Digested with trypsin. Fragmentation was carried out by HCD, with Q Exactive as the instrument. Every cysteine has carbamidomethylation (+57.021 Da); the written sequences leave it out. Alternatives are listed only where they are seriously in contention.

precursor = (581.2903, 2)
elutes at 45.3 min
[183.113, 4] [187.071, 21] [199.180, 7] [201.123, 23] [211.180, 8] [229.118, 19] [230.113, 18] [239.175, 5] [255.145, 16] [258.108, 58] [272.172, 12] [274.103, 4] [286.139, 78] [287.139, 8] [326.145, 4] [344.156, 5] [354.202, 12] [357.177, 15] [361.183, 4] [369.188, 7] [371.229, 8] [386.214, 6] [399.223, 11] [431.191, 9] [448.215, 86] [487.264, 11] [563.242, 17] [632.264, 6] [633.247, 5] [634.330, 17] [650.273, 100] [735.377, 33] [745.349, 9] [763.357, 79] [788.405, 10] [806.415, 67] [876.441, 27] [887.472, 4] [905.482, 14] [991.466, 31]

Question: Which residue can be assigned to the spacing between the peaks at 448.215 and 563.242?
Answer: The gap is 115.027, which matches aspartate (D), residue mass 115.027.

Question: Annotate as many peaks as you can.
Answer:
| m/z | ion |
|---|---|
| 361.18 | y3 +GER |
| 448.22 | y4 +S |
| 563.24 | y5 +D |
| 650.27 | y6 +S |
| 763.36 | y7 +L |
| 876.44 | y8 +L |
| 991.47 | y9 +D |
| 286.14 | b3 +GLD |
| 399.22 | b4 +L |
| 344.16 | y3-17 |
| 431.19 | y4-17 |
| 632.26 | y6-18 |
| 633.25 | y6-17 |
| 745.35 | y7-18 |
| 371.23 | a4 |
| 183.11 | internal LS-18 |
| 187.07 | internal GE |
| 201.12 | internal LS |
| 229.12 | internal LD |
| 274.10 | internal SGE |

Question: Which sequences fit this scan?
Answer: GLDLLSDSGER
Confidence: 99%
Lower-ranked matches: none found